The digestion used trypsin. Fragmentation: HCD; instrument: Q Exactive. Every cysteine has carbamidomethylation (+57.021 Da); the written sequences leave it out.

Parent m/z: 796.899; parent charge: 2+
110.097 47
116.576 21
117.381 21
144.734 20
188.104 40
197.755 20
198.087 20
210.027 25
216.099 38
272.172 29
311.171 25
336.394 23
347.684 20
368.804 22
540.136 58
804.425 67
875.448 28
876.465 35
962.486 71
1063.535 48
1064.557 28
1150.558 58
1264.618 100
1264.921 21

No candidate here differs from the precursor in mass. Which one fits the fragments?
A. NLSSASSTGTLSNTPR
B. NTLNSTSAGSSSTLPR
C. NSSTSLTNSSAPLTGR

Answer: B
How many b and y ions match? 1 for A, 8 for B and 0 for C.

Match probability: 99%
Ions assigned:
a2	188.104
b2-H2O	198.087
b2	216.099
y2	272.172
b3-H2O	311.171
y8	804.425
y9	875.448
y10	962.486
y11	1063.535
y12	1150.558
y13	1264.618